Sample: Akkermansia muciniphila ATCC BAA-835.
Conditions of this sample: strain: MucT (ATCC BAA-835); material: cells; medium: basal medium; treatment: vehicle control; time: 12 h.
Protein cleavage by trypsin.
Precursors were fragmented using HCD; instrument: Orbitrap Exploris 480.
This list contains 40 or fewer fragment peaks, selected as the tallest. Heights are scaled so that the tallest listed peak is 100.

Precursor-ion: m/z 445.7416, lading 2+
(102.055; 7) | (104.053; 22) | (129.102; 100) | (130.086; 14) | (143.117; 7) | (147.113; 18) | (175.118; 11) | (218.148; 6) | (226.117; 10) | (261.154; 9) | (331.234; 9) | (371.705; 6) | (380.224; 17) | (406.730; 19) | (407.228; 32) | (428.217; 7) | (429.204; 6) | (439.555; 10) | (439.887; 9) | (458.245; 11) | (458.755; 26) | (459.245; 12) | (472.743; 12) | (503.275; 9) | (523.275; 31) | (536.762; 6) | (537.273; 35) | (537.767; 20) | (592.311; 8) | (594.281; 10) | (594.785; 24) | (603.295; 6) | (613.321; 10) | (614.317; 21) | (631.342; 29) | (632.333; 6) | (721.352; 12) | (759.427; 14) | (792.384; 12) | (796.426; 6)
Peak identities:
147.113	y1
218.148	y2
331.234	y3
503.275	y5
631.342	y6
759.427	y7
380.224	y7++
129.102	y1-H2O
130.086	y1-NH3
613.321	y6-H2O
614.317	y6-NH3
371.705	y7-NH3++
104.053	imm. M
Peptide: MKQGDIAK
Reliability: near certain, 99%
Modified residues: none
Elemental formula: C37H67N11O12S
Monoisotopic mass: 889.4691 Da
Intensity explained: 43%
Protein match: ParB-like partition protein (Amuc_0133, B2ULT3)
Protein's organism: Akkermansia muciniphila
Precursor neutral mass: 889.469 Da
Stretches of unproven order: G4-D5